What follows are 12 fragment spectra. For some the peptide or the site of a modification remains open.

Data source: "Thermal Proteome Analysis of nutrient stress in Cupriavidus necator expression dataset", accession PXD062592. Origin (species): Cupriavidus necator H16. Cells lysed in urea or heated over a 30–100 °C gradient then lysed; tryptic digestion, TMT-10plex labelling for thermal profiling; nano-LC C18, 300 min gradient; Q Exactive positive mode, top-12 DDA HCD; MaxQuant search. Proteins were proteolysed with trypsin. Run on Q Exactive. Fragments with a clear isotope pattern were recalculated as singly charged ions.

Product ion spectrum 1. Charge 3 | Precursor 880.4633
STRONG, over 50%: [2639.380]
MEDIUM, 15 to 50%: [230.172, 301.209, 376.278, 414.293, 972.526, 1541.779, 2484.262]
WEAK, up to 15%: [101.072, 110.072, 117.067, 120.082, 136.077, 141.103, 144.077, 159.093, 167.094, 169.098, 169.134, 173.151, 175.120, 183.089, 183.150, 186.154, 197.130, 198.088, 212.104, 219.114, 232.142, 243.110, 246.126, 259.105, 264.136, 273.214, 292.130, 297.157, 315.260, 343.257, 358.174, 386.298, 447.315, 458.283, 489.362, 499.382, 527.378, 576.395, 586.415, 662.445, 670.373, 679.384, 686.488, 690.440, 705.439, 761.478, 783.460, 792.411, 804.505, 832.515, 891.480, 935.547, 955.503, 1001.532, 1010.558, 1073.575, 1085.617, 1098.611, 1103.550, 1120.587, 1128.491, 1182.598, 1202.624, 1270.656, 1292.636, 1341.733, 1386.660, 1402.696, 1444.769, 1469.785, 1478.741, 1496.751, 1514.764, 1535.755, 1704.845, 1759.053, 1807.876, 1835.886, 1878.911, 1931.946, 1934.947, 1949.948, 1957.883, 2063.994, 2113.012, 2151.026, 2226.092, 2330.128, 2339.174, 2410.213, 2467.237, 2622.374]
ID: [+229.1629]-AIIYAATGNGSVGDYMVESLK[+229.1629] + a sodium ion in place of a proton (+21.982 Da) (site open) (good)
From protein: Asparaginase (ansA, Q0KAG0)
Protein positions: 286-306
Explained peaks:
mz,ion
376.28,y1+
489.36,y2+
576.40,y3+
705.44,y4+
804.51,y5+
935.55,y6+
1098.61,y7+
1292.64,y9+
1478.74,y11+
1535.76,y12+
1807.88,y15+
1878.91,y16+
1949.95,y17+
2113.01,y18+
2226.09,y19+
2339.17,y20+
301.21,b1+
414.29,b2+
527.38,b3+
690.44,b4+
761.48,b5+
832.52,b6+
1541.78,b14+
1704.85,b15+
1835.89,b16+
1934.95,b17+
2063.99,b18+
2151.03,b19+
1931.95,y17-H2O+
273.21,a1+
386.30,a2+
499.38,a3+
662.45,a4+
2639.38,precursor+
259.11,int NGS
358.17,int NGSV
136.08,imm. Y
230.17,tag ion

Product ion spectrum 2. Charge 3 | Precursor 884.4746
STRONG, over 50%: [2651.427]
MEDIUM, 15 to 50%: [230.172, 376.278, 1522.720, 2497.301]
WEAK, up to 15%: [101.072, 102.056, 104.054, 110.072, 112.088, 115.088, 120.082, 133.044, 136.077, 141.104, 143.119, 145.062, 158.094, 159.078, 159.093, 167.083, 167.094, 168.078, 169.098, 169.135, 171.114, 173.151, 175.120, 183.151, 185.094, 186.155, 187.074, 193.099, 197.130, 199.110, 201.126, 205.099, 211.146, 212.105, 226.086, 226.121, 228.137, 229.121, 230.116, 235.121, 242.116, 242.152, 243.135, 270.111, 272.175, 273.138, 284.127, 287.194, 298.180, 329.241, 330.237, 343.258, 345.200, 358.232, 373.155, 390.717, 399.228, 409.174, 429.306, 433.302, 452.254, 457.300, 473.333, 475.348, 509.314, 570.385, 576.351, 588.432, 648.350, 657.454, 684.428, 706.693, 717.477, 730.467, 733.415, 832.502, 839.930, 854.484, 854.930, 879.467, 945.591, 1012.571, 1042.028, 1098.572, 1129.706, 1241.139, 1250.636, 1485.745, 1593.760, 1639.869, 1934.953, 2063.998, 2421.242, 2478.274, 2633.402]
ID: [+229.1629]-GAVLNVNDAAAC[+57.0215]DALIDEIVK[+229.1629] and a sodium ion in place of a proton (+21.982 Da), position not fixed by the fragments (good)
From protein: 3-oxoacyl-[acyl-carrier-protein] reductase (fabG, Q0K8M1)
Protein positions: 60-80
Explained peaks:
mz,ion
376.28,y1+
475.35,y2+
588.43,y3+
717.48,y4+
832.50,y5+
945.59,y6+
1129.71,y8+
1639.87,y13+
287.19,b1+
358.23,b2+
457.30,b3+
570.39,b4+
684.43,b5+
1012.57,b8+
1522.72,b13+
1593.76,b14+
1934.95,b17+
2064.00,b18+
330.24,a2+
429.31,a3+
2651.43,precursor+
102.06,imm. E
133.04,imm. C(cam)
230.17,tag ion

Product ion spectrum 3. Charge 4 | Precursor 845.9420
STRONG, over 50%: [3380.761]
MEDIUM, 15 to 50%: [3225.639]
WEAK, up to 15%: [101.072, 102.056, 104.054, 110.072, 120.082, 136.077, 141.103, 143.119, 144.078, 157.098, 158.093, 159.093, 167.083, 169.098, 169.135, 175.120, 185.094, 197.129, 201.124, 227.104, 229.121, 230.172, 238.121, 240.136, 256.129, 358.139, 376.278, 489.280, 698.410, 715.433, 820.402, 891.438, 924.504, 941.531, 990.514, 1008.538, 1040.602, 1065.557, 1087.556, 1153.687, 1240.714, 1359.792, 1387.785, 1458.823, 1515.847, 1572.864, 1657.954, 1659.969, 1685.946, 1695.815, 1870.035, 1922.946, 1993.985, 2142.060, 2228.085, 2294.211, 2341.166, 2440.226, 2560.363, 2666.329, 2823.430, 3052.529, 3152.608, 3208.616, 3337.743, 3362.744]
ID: no peptide assigned

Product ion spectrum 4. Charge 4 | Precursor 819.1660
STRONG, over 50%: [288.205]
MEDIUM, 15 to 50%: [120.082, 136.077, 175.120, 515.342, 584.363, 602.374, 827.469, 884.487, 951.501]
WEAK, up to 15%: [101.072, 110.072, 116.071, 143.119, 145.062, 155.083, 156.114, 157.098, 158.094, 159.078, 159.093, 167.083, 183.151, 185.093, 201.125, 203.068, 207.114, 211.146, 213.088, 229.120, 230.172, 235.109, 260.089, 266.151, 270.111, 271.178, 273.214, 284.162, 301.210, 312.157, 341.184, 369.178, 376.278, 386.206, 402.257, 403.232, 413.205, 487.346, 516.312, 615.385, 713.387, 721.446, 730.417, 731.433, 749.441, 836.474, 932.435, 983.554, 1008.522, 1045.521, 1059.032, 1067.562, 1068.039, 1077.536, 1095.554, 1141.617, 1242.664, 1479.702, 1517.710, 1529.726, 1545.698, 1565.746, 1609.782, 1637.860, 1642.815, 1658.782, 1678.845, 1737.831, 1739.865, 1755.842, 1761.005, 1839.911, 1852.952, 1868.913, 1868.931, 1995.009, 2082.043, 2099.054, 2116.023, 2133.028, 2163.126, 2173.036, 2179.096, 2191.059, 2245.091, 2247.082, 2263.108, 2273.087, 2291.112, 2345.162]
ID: [+229.1629]-ATLSFSDGSPSVELPIYTGTVGPDVIDIR and a calcium ion in place of two protons (+37.947 Da), position not fixed by the fragments (good)
From protein: Citrate synthase (cisY, Q0K8G2)
Protein positions: 8-36
Explained peaks:
mz,ion
175.12,y1+
288.21,y2+
403.23,y3+
516.31,y4+
615.39,y5+
730.42,y6+
827.47,y7+
884.49,y8+
983.55,y9+
1141.62,y11+
1242.66,y12+
1995.01,y18+
2082.04,y19+
2179.10,y20+
301.21,b1+
402.26,b2+
515.34,b3+
602.37,b4+
749.44,b5+
836.47,b6+
951.50,b7+
1008.52,b8+
1095.55,b9+
1545.70,b13+
1658.78,b14+
1755.84,b15+
1868.91,b16+
2133.03,b18+
2291.11,b20+
158.09,y1-NH3+
271.18,y2-NH3+
386.21,y3-NH3+
713.39,y6-NH3+
1067.56,y10-NH3+
584.36,b4-H2O+
731.43,b5-H2O+
1077.54,b9-H2O+
1737.83,b15-H2O+
2273.09,b20-H2O+
273.21,a1+
487.35,a3+
721.45,a5+
1517.71,a13+
2263.11,a20+
145.06,int GS
155.08,int GP
157.10,int VG
159.08,int TG
167.08,int SP-H2O
183.15,int LP-CO
185.09,int SP
201.13,int LS
203.07,int SD
207.11,int SF-CO
211.15,int LP
213.09,int PD
229.12,int ID
235.11,int SF
260.09,int SDG
266.15,int PSV-H2O
270.11,int GPD
284.16,int PSV
312.16,int PDV
369.18,int VGPD
120.08,imm. F
136.08,imm. Y
230.17,tag ion

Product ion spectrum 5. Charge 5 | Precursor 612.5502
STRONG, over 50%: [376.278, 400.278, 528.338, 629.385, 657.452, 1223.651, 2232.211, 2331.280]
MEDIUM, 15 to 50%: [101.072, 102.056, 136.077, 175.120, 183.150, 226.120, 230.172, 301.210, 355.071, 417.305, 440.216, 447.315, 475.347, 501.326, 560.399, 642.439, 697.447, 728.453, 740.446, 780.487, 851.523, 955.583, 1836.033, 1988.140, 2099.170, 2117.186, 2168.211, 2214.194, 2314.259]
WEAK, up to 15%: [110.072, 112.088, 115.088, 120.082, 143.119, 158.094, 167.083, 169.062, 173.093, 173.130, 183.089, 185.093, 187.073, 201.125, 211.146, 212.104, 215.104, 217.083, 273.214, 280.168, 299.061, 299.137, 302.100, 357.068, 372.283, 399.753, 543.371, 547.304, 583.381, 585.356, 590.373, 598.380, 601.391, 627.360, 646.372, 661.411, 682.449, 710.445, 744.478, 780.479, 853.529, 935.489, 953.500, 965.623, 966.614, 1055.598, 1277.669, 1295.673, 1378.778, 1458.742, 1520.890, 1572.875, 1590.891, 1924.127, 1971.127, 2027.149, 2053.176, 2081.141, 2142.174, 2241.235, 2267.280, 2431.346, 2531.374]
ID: [+229.1629]-AVQTVVDEGLARPTLIGRP[+15.9949]H[+57.0215]VIQMR (tentative)
Explained peaks:
mz,ion
175.12,y1+
547.30,y4+
646.37,y5+
953.50,y7+
1590.89,y13+
1988.14,y17+
2117.19,y18+
2232.21,y19+
2331.28,y20+
301.21,b1+
400.28,b2+
528.34,b3+
629.39,b4+
728.45,b5+
158.09,y1-NH3+
1572.88,y13-H2O+
1971.13,y17-NH3+
2099.17,y18-H2O+
2214.19,y19-H2O+
2314.26,y20-NH3+
710.45,b5-H2O+
273.21,a1+
372.28,a2+
601.39,a4+
302.10,int DEG
101.07,imm. Q
102.06,imm. E
110.07,imm. H
112.09,imm. R-NH3
230.17,tag ion

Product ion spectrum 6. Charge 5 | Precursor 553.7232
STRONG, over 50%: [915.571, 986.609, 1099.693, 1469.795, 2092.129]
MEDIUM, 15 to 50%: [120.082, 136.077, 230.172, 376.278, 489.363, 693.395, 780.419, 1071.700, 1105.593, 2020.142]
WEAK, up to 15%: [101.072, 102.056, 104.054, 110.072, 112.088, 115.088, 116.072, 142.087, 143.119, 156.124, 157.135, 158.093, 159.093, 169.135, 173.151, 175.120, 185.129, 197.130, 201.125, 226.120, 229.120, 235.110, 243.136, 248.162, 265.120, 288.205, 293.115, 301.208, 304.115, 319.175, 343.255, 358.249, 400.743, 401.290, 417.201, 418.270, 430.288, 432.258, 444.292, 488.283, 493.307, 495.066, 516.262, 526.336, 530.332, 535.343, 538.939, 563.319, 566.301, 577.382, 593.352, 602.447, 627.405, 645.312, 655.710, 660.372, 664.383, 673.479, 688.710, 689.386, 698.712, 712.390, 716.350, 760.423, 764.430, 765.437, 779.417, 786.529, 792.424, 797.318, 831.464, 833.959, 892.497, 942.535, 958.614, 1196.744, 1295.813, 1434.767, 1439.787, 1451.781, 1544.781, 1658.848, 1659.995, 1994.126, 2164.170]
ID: [+229.1629]-QK[+229.1629]AEALPVPQLSAFDALLK[+229.1629], carrying a calcium ion in place of two protons (+37.947 Da) at an undetermined site (good)
From protein: Pyruvate dehydrogenase E1 component (pdhA, Q59097)
Protein positions: 473-491
Explained peaks:
mz,ion
376.28,y1+
489.36,y2+
602.45,y3+
673.48,y4+
566.30,y8++
1469.80,y11+
358.25,b2++
786.53,b3+
915.57,b4+
986.61,b5+
1099.69,b6+
1196.74,b7+
1295.81,b8+
2092.13,b15+
1451.78,y11-H2O+
958.61,a5+
1071.70,a6+
157.14,int AL-CO
169.14,int PV-CO
185.13,int AL
197.13,int PV
201.13,int LS
226.12,int PQ
101.07,imm. Q
102.06,imm. E
120.08,imm. F
230.17,tag ion

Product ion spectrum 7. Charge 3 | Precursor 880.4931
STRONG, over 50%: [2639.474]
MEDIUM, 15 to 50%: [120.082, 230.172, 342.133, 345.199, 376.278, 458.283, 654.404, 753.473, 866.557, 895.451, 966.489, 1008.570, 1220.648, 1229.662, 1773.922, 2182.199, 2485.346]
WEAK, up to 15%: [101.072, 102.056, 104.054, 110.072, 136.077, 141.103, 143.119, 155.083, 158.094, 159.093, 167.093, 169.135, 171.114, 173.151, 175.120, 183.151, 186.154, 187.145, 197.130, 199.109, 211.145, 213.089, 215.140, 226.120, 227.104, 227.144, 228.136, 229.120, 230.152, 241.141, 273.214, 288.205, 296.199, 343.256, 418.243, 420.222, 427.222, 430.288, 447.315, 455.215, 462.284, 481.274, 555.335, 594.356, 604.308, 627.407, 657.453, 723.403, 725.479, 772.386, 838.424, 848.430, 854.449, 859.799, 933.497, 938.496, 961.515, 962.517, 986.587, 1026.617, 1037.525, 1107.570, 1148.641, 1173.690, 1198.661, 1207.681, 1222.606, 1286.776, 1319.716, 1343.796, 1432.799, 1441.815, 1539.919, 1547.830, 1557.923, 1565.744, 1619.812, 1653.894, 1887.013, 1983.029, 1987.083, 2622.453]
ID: [+229.1629]-DLPVVLPEDLVPDGTGNPLAK[+229.1629], carrying a sodium ion in place of a proton (+21.982 Da) at an undetermined site (good)
From protein: Leucine--tRNA ligase (leuS, Q0K707)
Protein positions: 935-955
Explained peaks:
mz,ion
376.28,y1+
447.32,y2+
657.45,y4+
986.59,y8+
1220.65,y10+
1319.72,y11+
1432.80,y12+
1547.83,y13+
1773.92,y15+
1887.01,y16+
2182.20,y19+
345.20,b1+
458.28,b2+
555.34,b3+
654.40,b4+
753.47,b5+
866.56,b6+
1207.68,b9+
1653.89,b13+
1983.03,b17+
430.29,a2+
725.48,a5+
2639.47,precursor+
296.20,int PVV
342.13,int PED
455.22,int LPED
102.06,imm. E
230.17,tag ion

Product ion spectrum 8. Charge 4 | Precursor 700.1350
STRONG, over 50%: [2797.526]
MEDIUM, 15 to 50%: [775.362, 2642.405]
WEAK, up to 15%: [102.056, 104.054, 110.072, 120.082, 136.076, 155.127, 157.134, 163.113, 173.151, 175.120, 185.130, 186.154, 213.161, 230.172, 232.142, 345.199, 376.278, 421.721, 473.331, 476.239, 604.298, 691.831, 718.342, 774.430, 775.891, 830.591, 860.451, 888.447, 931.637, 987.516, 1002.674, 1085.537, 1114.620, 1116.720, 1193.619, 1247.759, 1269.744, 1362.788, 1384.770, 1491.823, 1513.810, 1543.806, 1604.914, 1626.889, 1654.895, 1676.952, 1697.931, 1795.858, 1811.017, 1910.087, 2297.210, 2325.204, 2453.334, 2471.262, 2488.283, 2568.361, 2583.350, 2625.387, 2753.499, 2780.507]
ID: [+229.1629]-DMQNGIVLAIEDMNATK[+229.1629]PK[+229.1629] with a sodium ion in place of a proton (+21.982 Da); the site is not settled (good)
From protein: ABC-type transporter, periplasmic component: HAAT family (H16_A3630, Q0K5N4)
Protein positions: 50-68
Explained peaks:
mz,ion
376.28,y1+
473.33,y2+
830.59,y3+
931.64,y4+
1002.67,y5+
1116.72,y6+
1247.76,y7+
1362.79,y8+
1513.81,y9+
1626.89,y10+
1697.93,y11+
1811.02,y12+
1910.09,y13+
2453.33,y18+
345.20,b1+
476.24,b2+
604.30,b3+
718.34,b4+
775.36,b5+
888.45,b6+
987.52,b7+
1795.86,b14+
2325.20,b17+
860.45,a6+
2297.21,a17+
2797.53,precursor+
104.05,imm. M
230.17,tag ion

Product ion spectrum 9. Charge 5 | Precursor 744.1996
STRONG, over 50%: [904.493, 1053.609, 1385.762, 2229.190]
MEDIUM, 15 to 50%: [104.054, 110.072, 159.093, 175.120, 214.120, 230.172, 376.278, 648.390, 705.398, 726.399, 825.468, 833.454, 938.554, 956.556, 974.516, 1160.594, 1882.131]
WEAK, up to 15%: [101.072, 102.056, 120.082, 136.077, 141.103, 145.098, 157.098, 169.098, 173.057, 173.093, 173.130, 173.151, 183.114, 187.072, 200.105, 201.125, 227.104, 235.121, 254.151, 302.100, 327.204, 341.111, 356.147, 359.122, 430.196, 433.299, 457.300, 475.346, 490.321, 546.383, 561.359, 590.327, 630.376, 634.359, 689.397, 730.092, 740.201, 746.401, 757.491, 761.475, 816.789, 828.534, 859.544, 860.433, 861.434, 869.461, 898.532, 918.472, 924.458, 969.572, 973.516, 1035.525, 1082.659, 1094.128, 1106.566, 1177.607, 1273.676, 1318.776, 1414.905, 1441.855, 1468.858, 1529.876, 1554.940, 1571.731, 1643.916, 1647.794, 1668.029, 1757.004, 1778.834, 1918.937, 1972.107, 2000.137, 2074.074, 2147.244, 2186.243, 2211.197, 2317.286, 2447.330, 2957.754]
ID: DGEGVVTAADIELPHDVEIINPNHVIAHLSAGGK[+229.1629] (good)
Molecular formula: C160[13C]4H263N44[15N]O53
Bonds covered: 17 of 33
From protein: DNA-directed RNA polymerase subunit alpha (rpoA, Q0K645)
Protein positions: 102-135
Explained peaks:
mz,ion
376.28,y1+
433.30,y2+
490.32,y3+
561.36,y4+
648.39,y5+
761.48,y6+
898.53,y7+
969.57,y8+
1082.66,y9+
1318.78,y11+
1529.88,y13+
1643.92,y14+
1757.00,y15+
2447.33,y21+
173.06,b2+
302.10,b3+
359.12,b4+
630.38,y5-H2O+
341.11,b4-H2O+
102.06,imm. E
110.07,imm. H
230.17,tag ion

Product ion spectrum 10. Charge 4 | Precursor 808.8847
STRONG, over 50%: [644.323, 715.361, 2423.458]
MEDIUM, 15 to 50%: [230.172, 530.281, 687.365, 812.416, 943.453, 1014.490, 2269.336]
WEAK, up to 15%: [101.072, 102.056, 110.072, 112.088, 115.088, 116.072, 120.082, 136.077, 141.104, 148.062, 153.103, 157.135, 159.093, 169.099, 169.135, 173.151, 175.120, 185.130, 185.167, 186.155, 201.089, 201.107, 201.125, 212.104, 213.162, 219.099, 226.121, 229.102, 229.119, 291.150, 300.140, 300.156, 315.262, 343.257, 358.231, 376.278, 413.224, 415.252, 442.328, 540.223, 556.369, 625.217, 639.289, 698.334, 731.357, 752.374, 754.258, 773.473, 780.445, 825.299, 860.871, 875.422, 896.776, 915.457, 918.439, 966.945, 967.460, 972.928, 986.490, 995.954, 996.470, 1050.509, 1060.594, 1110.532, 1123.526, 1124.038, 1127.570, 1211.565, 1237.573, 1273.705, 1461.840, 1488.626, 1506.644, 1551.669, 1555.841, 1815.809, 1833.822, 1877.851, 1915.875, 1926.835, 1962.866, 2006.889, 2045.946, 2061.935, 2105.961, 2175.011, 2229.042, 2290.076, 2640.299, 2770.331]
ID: [+229.1629]-QGDNAPMALVELVDRPEITEAPAEEAAE, carrying a calcium ion in place of two protons (+37.947 Da) at an undetermined site (good)
From protein: Large ribosomal subunit protein bL17 (rplQ, Q0K646)
Protein positions: 104-131
Explained peaks:
mz,ion
148.06,y1+
219.10,y2+
754.26,y7+
825.30,y8+
1877.85,y17+
2006.89,y18+
2105.96,y19+
2290.08,y21+
358.23,b1+
415.25,b2+
530.28,b3+
644.32,b4+
715.36,b5+
812.42,b6+
943.45,b7+
1014.49,b8+
1127.57,b9+
201.09,y2-H2O+
698.33,b5-NH3+
996.47,b8-H2O+
687.37,a5+
915.46,a7+
986.49,a8+
300.14,int APM
413.22,int PMAL
101.07,imm. Q
102.06,imm. E
112.09,imm. R-NH3
230.17,tag ion

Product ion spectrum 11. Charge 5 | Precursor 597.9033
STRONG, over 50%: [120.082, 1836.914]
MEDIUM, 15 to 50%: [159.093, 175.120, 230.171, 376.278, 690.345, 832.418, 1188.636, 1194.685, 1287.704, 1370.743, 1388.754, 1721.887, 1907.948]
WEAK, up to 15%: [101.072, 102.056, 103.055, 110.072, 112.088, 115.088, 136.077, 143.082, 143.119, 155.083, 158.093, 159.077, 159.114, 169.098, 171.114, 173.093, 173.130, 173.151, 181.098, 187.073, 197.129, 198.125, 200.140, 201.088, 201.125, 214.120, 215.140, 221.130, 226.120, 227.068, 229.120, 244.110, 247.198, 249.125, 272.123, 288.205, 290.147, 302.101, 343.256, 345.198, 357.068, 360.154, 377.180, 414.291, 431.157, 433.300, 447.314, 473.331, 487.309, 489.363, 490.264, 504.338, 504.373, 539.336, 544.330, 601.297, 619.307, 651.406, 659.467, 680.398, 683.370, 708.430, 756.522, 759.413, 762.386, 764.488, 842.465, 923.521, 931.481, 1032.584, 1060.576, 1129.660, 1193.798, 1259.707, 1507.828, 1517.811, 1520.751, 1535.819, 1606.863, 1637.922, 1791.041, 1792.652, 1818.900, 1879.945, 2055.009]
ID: DK[+229.1629]LEAHHQVTFADDAFVAAAELSDR (firm)
Molecular formula: C128[13C]4H202N35[15N]O43
Bonds covered: 18 of 24
From protein: ATP-dependent Clp protease ATP-binding subunit (clpC2, Q0K1F3)
Protein positions: 443-467
Explained peaks:
mz,ion
175.12,y1+
290.15,y2+
377.18,y3+
490.26,y4+
619.31,y5+
690.35,y6+
832.42,y8+
931.48,y9+
923.52,b6+
1060.58,b7+
1188.64,b8+
1287.70,b9+
1388.75,b10+
1535.82,b11+
1606.86,b12+
1721.89,b13+
1836.91,b14+
1907.95,b15+
2055.01,b16+
158.09,y1-NH3+
360.15,y3-NH3+
601.30,y5-H2O+
1370.74,b10-H2O+
1517.81,b11-H2O+
759.41,b11-H2O++
1818.90,b14-H2O+
1032.58,a7+
1259.71,a9+
1507.83,a11+
1879.95,a15+
115.09,int AA-CO
143.08,int AA
143.12,int VA-CO
159.08,int AD-CO
171.11,int VA
173.09,int EA-CO
173.13,int VT-CO
187.07,int AD
201.09,int EA
201.13,int VT
214.12,int AAA
221.13,int TF-CO
249.13,int TF
272.12,int AAE
302.10,int ADD
101.07,imm. Q
102.06,imm. E
110.07,imm. H
112.09,imm. R-NH3
120.08,imm. F
230.17,tag ion

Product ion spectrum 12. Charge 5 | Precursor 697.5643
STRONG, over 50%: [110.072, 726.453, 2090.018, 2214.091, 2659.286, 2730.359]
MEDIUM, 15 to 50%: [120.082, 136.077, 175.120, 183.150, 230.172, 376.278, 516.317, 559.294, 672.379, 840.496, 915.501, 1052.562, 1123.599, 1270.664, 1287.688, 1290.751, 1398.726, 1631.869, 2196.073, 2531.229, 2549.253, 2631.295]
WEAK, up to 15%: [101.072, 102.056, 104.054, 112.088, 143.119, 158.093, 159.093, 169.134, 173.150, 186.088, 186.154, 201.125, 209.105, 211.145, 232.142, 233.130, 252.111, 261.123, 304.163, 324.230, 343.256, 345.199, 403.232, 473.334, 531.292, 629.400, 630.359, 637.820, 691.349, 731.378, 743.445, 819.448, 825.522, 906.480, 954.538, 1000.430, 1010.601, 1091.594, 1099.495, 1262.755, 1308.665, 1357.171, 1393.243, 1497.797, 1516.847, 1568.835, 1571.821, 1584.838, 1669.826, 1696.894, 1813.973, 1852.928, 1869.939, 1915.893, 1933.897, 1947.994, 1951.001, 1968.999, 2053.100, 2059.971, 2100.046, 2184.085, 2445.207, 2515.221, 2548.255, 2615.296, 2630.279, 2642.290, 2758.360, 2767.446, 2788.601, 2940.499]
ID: [+229.1629]-DVDLFNK[+229.1629]PEDISVMNPYGQVPILVER and a calcium ion in place of two protons (+37.947 Da), position not fixed by the fragments (good)
From protein: Glutathione S-transferase (sspA, Q0K6A8)
Protein positions: 31-56
Explained peaks:
mz,ion
175.12,y1+
304.16,y2+
403.23,y3+
516.32,y4+
629.40,y5+
726.45,y6+
825.52,y7+
1010.60,y9+
345.20,b1+
559.29,b3+
672.38,b4+
819.45,b5+
1290.75,b7+
1516.85,b9+
1669.83,b10+
1869.94,b12+
1969.00,b13+
2100.05,b14+
2214.09,b15+
2531.23,b18+
2659.29,b19+
2758.36,b20+
158.09,y1-NH3+
1497.80,y13-H2O+
1951.00,b13-H2O+
2196.07,b15-H2O+
1262.76,a7+
2631.30,a19+
2730.36,a20+
183.15,int PI-CO
186.09,int GQ
201.13,int IS
211.15,int PI
233.13,int PY-CO
261.12,int PY
324.23,int PIL
101.07,imm. Q
102.06,imm. E
104.05,imm. M
112.09,imm. R-NH3
120.08,imm. F
136.08,imm. Y
230.17,tag ion